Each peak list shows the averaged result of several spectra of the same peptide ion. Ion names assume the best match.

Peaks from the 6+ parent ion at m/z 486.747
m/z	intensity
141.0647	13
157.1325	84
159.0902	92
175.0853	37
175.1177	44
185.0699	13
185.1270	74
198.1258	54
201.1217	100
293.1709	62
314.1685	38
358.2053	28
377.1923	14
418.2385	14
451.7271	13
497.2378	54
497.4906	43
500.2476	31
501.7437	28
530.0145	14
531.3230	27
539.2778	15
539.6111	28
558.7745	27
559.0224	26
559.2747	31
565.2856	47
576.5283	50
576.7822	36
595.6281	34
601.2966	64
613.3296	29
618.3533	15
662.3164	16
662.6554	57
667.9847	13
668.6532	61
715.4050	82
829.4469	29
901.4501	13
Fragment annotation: y(1) +R = 175.12, y(3) +KD = 418.24, y(4) +L = 531.32, y(5) +S = 618.35, y(6) +P = 715.41, y(6)++ = 358.21, y(7) +N = 829.45, y(9)++ +HY = 565.29, y(9)+++ = 377.19, y(13)+++ = 539.28, y(14)++ +W = 901.45, y(14)+++ = 601.30, y(15)+++ +W[Oxidation] = 668.65, b(2) +AL = 185.13, b(3) +E = 314.17, b(4) +W = 500.25, b(5) +L = 613.33, a(2) = 157.13, SL internal = 201.12, Imm-W = 159.09, y(13)+++ isotope = 539.61
Best hit: ALEWLADIW[Oxidation]WDDKKHYNPSLKDR
Confidence: high, 90%
Lower-ranked matches: ALEWLADIWW[Oxidation]DDKKHYNPSLKDR [very low, 10%]
The site of the modification is ambiguous.
Modifications: oxidation on W9 | Chemical formula: C135H195N35O38 | Theoretical neutral mass: 2914.4402 Da | Share of listed intensity explained: 60% | Cleavages seen: 14 of 22 | Order not fixed by the main ion series: A1-L2, A6-I8, D11-K14, H15-Y16, K21-D22

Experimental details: Fragmentation was done with HCD.